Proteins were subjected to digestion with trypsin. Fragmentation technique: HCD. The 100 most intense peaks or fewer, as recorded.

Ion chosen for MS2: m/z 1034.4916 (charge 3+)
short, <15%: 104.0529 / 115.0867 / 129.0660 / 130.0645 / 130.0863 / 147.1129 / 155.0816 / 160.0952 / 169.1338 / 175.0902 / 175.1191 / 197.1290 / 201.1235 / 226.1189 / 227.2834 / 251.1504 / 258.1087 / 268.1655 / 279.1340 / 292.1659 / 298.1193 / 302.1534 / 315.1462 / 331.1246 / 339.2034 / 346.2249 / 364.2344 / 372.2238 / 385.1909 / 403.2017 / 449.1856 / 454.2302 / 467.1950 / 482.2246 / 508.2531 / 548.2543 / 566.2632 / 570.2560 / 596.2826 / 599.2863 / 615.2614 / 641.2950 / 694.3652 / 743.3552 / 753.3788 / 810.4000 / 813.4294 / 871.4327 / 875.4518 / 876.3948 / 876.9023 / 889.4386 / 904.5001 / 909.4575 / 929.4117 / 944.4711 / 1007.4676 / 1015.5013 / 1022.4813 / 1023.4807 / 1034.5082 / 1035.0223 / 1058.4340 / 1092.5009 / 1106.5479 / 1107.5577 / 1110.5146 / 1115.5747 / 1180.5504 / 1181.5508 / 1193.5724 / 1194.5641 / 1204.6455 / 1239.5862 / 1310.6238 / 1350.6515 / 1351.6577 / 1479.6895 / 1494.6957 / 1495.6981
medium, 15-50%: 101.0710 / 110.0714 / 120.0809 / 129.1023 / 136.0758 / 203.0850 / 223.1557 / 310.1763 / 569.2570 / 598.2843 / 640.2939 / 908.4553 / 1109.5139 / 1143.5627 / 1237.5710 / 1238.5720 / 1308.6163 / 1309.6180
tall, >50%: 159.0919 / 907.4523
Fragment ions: Imm-Q (101.0710), Imm-M (104.0529), internal GA (129.0660), y1-H2O (129.1023), y1-NH3 (130.0863), Imm-Y (136.0758), y1 (147.1129), internal PG (155.0816), Imm-W (159.0919), Imm-W 13C (160.0952), a2 (175.0902), internal VT (201.1235), b2 (203.0850), internal QE (258.1087), internal PGL (268.1655), y2-H2O (292.1659), b3 (302.1534), y2 (310.1763), internal WQ (315.1462), internal GASD (331.1246), internal PGLA (339.2034), b4-H2O (385.1909), b4 (403.2017), y9++ (454.2302), y4 (482.2246), b5-H2O (548.2543), b5 (566.2632), y5 (569.2570), y5 13C (570.2560), internal PLSDSD (615.2614), y6 (640.2939), y6 13C (641.2950), b6 (694.3652), y7 (753.3788), y8 (810.4000), b15++ (876.3948), b15++ 13C (876.9023), y9-H2O (889.4386), b8 (904.5001), y9 (907.4523), y9 13C (908.4553), y9 13C2 (909.4575), y10 (1022.4813), y10 13C (1023.4807), b10 (1106.5479), b10 13C (1107.5577), y11 (1109.5139), y11 13C (1110.5146), y12 (1180.5504), y12 13C (1181.5508), y13 (1237.5710), y13 13C (1238.5720), y13 13C2 (1239.5862), b12 (1308.6163), b12 13C (1309.6180), b12 13C2 (1310.6238), y14 (1350.6515), y14 13C (1351.6577), y15 (1479.6895), b13 (1494.6957), b13 13C (1495.6981)
Ranked matches:
1. MAVTYKPLSDSDWQELGASDPGLASGDYK, confident, 99%
Chemical formula: C136H205N33O48S; Theoretical neutral mass: 3100.4335 Da; Backbone bonds with an ion: 23 of 28; Precursor neutral mass: 3100.453 Da; Specificity: one end was not made by the enzyme